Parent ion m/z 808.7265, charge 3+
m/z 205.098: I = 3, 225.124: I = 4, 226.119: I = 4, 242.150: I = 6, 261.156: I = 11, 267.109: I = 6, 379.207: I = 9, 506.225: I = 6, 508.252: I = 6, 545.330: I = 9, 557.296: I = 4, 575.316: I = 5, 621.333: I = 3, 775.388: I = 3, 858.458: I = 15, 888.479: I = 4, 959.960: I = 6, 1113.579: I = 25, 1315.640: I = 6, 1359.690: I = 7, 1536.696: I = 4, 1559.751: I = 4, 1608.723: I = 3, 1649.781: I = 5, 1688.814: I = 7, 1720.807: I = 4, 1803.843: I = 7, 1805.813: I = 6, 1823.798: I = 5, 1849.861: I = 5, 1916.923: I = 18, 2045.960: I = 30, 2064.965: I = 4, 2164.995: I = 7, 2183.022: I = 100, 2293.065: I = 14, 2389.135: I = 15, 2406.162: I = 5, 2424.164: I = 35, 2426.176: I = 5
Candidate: LQHELDEAEERADIAESQVNK
Estimated probability: 60%
Close rivals: IQHELDEAEERADIAESQVNK (prob. 40%)
The sequence fits with Ile and with Leu.
Annotated peaks for the leading candidate: y2 +NK 261.16, y5 +SQV 575.32, y8 +IAE 888.48, y12 1359.69, y15 +EAE 1688.81, y16 +D 1803.84, y17 +L 1916.92, y18 +E 2045.96, y19 +H 2183.02, b2 +LQ 242.15, b3 +H 379.21, b4 +E 508.25, b5 +L 621.33, b13 1536.70, b14 +I 1649.78, b15 +A 1720.81, b16 +E 1849.86, b18 +SQ 2064.97, y20-H2O 2293.07, b2-NH3 225.12, p 2424.16, internal-HE 267.11

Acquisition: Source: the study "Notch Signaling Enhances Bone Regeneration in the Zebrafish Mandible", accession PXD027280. This sample is of Danio rerio origin. The sample: material: regenerating mandible tissue. Digestion of the proteins employed trypsin. Acquisition was done on Q Exactive HF. The software merged each recognised isotope cluster into one peak at charge 1.